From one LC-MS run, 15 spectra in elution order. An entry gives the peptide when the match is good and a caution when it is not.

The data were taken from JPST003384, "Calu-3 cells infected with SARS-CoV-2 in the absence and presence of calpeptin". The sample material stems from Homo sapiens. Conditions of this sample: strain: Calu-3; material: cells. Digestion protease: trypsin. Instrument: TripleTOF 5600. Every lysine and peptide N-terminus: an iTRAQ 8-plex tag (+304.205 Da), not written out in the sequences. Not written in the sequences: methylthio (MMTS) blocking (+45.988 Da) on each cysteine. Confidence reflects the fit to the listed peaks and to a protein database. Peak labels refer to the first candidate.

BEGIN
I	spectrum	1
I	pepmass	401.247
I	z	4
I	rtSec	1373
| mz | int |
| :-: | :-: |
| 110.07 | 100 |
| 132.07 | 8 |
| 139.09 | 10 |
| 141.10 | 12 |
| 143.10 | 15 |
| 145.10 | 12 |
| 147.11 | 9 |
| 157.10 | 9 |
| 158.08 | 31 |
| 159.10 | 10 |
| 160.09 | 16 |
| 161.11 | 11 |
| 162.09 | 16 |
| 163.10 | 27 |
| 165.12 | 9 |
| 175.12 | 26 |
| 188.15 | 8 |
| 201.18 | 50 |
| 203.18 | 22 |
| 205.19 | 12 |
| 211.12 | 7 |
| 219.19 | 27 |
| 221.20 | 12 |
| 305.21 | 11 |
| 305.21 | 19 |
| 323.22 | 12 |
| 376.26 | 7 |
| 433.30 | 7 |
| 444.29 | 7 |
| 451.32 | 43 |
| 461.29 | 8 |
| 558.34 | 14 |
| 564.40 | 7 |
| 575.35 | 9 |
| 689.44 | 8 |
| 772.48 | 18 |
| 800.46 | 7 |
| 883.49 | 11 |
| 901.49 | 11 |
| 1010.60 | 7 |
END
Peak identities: y1 +K = 451.32, y2 +L = 564.40, b2 +RN = 575.35, b4 +PQ = 800.46, y6-NH3 = 1010.60, b2-NH3 = 558.34, b5-H2O = 883.49, a4 = 772.48, H immonium = 110.07, whole tag = 305.21
Call: RNPQTHLK [75%]

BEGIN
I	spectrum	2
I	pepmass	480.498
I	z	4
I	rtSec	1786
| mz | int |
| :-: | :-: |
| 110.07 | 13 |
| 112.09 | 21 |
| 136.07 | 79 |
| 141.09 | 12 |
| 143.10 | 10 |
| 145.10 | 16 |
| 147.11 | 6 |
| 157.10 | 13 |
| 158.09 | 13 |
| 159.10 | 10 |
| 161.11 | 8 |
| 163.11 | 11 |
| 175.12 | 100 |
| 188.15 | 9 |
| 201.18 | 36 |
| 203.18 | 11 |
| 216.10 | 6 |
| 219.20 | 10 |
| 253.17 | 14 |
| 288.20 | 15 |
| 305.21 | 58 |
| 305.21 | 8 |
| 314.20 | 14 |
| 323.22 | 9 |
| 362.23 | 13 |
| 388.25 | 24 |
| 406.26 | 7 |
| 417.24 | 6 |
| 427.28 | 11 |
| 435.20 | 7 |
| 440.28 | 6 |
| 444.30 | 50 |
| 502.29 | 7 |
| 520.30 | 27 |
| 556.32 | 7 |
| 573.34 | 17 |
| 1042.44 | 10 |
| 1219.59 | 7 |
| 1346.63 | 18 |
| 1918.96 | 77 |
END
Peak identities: y1 +R = 175.12, y3 +IR = 444.30, y4 +E = 573.34, b1 +T = 406.26, b2 +N = 520.30, b8 = 1346.63, y2-NH3 = 314.20, y3-NH3 = 427.28, y4-NH3 = 556.32, b2-H2O = 502.29, parent = 1918.96, internal-DRY = 435.20, R-NH3 immonium = 112.09, Y immonium = 136.07, whole tag = 305.21
Call: TNYNDRYDEIRR [90%]

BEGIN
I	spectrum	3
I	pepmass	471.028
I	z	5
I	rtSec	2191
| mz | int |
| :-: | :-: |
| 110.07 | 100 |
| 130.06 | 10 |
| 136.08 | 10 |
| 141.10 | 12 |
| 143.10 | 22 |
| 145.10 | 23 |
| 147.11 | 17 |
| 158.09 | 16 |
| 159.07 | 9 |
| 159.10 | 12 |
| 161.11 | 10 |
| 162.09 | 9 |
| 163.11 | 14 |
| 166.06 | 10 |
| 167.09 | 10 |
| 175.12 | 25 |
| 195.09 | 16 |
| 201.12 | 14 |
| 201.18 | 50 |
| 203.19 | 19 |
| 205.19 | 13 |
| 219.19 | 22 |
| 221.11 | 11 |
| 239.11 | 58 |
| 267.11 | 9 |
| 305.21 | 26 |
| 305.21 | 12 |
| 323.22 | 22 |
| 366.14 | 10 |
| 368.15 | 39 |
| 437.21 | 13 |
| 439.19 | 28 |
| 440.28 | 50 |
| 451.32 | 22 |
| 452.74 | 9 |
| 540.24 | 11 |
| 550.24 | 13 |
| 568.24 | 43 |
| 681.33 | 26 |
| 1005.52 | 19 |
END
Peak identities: y1 +R = 175.12, y3 +CI = 437.21, H immonium = 110.07, Y immonium = 136.08
Call: THEAEIVEGENHTYCIR [60%]

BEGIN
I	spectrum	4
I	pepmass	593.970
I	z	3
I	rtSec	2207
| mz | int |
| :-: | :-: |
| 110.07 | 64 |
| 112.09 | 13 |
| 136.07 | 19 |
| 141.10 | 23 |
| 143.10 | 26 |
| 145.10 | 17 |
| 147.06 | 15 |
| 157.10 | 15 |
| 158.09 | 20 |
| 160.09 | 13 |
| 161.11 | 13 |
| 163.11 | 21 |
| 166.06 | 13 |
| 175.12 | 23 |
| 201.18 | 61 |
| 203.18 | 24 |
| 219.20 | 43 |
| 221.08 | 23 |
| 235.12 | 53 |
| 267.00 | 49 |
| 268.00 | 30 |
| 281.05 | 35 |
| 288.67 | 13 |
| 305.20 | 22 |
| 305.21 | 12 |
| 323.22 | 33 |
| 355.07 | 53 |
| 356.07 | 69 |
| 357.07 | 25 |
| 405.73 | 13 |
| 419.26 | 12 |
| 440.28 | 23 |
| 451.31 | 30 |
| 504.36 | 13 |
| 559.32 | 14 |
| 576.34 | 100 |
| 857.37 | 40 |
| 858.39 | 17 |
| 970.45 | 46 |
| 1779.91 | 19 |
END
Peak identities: y1 +R = 175.12, y7 = 857.37, y8 +L = 970.45, b2 +RD = 576.34, b2^2 = 288.67, b4^2 +PH = 405.73, b2-NH3 = 559.32, H immonium = 110.07, R-NH3 immonium = 112.09, Y immonium = 136.07, whole tag = 305.21
Call: RDPHLACVAYER [90%]

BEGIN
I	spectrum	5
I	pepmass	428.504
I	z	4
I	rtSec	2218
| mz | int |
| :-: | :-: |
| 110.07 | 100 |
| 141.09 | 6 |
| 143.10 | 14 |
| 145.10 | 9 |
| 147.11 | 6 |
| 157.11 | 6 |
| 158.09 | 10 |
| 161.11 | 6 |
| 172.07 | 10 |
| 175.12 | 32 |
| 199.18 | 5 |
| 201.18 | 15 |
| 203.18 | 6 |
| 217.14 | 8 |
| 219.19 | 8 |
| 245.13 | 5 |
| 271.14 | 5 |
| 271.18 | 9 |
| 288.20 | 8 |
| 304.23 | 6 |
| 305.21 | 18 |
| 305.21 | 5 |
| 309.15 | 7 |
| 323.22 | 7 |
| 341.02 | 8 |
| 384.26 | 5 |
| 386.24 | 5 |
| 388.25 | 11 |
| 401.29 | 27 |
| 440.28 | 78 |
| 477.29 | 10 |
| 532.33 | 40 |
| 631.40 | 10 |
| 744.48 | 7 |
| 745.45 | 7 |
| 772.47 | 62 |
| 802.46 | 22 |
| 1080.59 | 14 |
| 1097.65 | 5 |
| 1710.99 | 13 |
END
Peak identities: no ion series assigned
Call: unknown

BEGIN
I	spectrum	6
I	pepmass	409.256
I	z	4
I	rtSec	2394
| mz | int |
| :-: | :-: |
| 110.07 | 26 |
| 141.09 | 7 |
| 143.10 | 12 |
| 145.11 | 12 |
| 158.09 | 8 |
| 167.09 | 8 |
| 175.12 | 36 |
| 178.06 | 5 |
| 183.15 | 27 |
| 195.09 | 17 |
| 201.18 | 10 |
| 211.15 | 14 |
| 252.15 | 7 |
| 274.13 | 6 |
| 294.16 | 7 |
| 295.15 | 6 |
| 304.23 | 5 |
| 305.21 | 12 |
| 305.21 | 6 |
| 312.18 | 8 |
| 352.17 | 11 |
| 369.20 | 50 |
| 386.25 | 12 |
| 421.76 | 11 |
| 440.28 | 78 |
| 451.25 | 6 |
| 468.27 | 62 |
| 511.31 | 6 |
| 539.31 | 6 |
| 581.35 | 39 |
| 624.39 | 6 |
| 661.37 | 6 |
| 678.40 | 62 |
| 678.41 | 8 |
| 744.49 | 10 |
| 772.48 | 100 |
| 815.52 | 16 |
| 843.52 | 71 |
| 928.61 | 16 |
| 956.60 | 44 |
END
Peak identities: no ion series assigned
Call: none found

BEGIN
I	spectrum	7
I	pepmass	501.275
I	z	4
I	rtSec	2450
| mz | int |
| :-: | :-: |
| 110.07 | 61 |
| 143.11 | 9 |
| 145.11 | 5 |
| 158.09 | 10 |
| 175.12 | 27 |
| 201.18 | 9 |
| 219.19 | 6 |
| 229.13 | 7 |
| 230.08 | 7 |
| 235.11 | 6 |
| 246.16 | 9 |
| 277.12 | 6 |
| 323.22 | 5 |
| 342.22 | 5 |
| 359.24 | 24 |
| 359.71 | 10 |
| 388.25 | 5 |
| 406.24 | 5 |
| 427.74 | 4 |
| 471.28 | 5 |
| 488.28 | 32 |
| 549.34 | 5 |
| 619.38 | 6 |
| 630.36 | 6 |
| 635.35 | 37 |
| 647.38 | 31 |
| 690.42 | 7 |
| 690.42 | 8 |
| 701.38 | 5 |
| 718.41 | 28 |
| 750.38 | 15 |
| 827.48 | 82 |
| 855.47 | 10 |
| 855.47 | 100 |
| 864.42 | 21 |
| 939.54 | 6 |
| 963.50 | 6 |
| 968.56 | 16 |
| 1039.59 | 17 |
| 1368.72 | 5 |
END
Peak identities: y1 +R = 175.12, y2 +A = 246.16, y3 +L = 359.24, y4 +E = 488.28, y5 +F = 635.35, y6 +D = 750.38, y7 +N = 864.42, y8 +V = 963.50, b3 +RGE = 647.38, b4 +A = 718.41, b4^2 = 359.71, b5 +H = 855.47, b6 +L = 968.56, b7 +A = 1039.59, y1-NH3 = 158.09, y2-NH3 = 229.13, y3-NH3 = 342.22, b3-NH3 = 630.36, b4-NH3 = 701.38, a3 = 619.38, a4 = 690.42, a5 = 827.48, internal-ND = 230.08, internal-FE = 277.12, H immonium = 110.07
Call: RGEAHLAVNDFELAR [99%]

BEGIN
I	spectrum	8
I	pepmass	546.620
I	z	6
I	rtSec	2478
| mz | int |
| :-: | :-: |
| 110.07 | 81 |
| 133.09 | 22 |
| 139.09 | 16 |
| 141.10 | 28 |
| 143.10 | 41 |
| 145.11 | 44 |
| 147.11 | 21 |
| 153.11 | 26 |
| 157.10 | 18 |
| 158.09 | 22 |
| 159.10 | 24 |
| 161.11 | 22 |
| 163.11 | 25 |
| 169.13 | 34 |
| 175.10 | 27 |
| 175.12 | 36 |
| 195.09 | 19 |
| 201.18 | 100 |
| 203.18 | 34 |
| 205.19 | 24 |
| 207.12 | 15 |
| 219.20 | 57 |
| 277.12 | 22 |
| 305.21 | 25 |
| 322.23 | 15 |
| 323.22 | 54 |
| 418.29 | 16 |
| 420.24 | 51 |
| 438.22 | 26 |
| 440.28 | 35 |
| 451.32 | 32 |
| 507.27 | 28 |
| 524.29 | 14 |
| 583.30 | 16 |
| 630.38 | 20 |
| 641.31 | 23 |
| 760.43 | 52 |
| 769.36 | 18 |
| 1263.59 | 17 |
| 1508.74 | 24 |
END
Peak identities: no ion series assigned
Call: unknown

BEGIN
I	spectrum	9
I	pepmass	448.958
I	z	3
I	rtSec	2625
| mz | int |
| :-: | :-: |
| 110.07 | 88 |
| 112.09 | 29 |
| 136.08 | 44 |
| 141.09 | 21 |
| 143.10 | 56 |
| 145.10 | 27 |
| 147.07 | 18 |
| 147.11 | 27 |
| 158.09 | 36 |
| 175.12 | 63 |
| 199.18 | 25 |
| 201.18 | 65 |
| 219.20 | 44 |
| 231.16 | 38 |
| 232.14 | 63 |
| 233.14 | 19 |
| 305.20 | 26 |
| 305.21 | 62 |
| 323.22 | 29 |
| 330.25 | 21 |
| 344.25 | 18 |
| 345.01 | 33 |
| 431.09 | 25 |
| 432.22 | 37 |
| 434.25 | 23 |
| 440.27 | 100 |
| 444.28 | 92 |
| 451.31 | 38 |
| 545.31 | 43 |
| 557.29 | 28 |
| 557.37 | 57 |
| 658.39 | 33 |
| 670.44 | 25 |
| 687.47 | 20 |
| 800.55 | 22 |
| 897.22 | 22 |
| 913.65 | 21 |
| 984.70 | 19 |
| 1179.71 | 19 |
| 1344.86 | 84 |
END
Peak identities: y1 +R = 175.12, y2 +G = 232.14, y4 +AE = 432.22, y5 +L = 545.31, y6 +L = 658.39, b1^2 +R = 231.16, b3 +II = 687.47, b3^2 = 344.25, b4 +L = 800.55, b5 +L = 913.65, b6 +A = 984.70, b7^2 +E = 557.37, y1-NH3 = 158.09, parent = 1344.86, whole tag = 305.21
Call: RIILLAEGR [99%]

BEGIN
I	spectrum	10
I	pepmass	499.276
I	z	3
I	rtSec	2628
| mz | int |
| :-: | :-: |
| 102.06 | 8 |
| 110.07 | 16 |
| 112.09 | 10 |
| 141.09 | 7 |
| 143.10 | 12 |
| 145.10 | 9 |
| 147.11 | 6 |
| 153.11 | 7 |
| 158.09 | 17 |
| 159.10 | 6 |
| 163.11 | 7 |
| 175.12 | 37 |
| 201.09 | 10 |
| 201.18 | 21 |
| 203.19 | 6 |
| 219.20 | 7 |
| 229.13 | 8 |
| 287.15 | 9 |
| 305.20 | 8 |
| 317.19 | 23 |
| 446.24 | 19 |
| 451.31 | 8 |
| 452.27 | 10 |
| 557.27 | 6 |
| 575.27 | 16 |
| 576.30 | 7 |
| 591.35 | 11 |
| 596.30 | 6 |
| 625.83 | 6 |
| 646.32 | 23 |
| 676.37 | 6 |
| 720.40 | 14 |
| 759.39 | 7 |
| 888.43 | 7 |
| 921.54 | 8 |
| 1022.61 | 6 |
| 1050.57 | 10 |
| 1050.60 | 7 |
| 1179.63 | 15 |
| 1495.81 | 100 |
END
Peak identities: y1 +R = 175.12, y3 +AA = 317.19, y3^2 = 159.10, y4 +E = 446.24, y5 +E = 575.27, y6 +A = 646.32, y7 +L = 759.39, y8 +E = 888.43, b1 +F = 452.27, b5 = 921.54, b6 +E = 1050.60, b7 +E = 1179.63, b8^2 +A = 625.83, y1-NH3 = 158.09, y2-NH3 = 229.13, y5-H2O = 557.27, b2-NH3 = 591.35, b3-NH3 = 720.40, parent = 1495.81, R-NH3 immonium = 112.09
Call: FRELAEEAAR [99%]

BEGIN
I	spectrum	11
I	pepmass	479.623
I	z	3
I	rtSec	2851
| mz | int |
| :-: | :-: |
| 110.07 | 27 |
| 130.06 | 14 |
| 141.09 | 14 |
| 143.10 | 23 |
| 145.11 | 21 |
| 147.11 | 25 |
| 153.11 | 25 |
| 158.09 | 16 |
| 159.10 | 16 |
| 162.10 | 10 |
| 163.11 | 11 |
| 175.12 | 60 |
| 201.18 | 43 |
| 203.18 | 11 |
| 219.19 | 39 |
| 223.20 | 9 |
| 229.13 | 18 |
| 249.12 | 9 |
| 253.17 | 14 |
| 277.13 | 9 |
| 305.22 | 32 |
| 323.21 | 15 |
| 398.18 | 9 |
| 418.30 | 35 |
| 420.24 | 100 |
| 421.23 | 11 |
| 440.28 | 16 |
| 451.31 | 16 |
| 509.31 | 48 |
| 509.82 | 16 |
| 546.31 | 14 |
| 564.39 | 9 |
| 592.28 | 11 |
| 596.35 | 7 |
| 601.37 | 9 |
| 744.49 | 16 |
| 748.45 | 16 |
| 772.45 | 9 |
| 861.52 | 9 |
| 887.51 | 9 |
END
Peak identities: y1 +R = 175.12, y5 = 601.37, y6 +F = 748.45, y8^2 +IR = 509.31, b1 +D = 420.24, b7^2 = 596.35, y1-NH3 = 158.09, y2-NH3 = 229.13, y7-NH3 = 887.51, internal-IRFE = 546.31, whole tag = 305.22
Call: DIRFELLAR [80%]

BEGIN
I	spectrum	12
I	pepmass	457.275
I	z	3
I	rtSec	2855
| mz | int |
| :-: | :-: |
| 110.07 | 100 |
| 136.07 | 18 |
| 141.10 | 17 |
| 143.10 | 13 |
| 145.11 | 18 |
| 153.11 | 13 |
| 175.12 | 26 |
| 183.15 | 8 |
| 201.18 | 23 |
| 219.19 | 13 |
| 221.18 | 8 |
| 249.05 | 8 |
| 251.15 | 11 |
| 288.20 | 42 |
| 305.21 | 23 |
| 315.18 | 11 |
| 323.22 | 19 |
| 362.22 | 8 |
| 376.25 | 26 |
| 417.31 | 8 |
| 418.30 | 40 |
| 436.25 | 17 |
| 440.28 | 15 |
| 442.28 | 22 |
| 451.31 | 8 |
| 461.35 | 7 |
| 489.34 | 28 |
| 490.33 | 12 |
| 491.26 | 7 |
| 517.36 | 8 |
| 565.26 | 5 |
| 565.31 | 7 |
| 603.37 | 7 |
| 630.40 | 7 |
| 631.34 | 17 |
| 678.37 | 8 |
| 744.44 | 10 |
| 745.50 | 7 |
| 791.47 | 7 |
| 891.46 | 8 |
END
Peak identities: y1 +R = 175.12, y2 +L = 288.20, y5 +VED = 631.34, y6 +L = 744.44, b1 +A = 376.25, b2 +L = 489.34, a2 = 461.35, H immonium = 110.07, whole tag = 305.21
Call: ALHLVEDLR [80%]

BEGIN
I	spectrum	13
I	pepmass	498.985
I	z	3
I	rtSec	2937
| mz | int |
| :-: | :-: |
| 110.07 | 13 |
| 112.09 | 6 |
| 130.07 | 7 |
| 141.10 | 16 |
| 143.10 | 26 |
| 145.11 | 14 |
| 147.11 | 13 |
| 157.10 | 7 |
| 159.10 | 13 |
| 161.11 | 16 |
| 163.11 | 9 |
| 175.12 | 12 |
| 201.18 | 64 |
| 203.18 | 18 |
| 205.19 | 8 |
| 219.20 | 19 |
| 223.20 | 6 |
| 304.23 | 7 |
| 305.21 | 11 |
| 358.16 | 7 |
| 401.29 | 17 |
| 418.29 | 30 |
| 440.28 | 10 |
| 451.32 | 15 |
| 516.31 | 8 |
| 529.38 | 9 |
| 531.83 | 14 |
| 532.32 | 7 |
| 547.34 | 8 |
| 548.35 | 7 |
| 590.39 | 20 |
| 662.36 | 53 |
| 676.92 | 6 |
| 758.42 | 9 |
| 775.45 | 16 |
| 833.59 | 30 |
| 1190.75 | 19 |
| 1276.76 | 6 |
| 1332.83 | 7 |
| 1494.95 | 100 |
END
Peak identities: y1 +K = 451.32, y4 +LLR = 833.59, b1 +L = 418.29, b2 +E = 547.34, b3 +D = 662.36, b4 +L = 775.45, y2-NH3 = 590.39, parent = 1494.95, internal-EDL = 358.16, whole tag = 305.21
Call: LEDLLRK [95%]

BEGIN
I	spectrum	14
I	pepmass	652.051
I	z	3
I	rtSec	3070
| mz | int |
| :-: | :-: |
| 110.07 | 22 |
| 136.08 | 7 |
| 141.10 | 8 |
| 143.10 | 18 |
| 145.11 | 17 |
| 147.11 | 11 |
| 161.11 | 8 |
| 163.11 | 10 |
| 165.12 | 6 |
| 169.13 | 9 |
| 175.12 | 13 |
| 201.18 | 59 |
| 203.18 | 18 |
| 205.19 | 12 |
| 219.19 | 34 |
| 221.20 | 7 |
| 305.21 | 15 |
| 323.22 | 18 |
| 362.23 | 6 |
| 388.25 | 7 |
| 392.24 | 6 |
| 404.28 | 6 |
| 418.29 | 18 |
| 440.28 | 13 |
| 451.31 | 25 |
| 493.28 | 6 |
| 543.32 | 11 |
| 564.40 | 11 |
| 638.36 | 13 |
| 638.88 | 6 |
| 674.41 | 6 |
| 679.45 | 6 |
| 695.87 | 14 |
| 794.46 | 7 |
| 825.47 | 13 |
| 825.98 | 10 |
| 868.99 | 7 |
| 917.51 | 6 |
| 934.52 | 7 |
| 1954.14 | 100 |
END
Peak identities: y1 +K = 451.31, y2 +L = 564.40, y4 +DD = 794.46, b1 +S = 392.24, b6 = 934.52, b9^2 +LID = 638.36, b10^2 +D = 695.87, parent = 1954.14
Call: STIGRDLIDDLK [99%]

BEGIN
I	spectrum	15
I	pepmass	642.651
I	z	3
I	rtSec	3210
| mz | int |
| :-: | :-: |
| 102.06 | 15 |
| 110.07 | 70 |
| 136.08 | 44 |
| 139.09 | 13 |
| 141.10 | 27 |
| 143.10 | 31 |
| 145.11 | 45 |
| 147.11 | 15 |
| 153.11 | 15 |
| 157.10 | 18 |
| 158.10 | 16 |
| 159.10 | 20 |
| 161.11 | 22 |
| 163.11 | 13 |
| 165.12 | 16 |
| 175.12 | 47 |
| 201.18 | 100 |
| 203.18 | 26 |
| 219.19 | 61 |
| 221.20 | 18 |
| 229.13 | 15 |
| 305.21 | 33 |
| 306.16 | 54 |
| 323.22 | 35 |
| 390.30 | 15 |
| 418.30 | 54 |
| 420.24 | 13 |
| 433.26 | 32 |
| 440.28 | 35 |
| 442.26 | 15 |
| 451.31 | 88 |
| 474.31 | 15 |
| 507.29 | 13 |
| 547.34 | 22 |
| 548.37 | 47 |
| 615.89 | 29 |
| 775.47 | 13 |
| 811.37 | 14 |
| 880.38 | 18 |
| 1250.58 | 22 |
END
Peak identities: y1 +R = 175.12, y2 +M = 306.16, y7 = 880.38, y10 +VRD = 1250.58, b1 +I = 418.30, b2 +E = 547.34, a1 = 390.30, E immonium = 102.06
Call: IEEVRDAMENEMR [99%]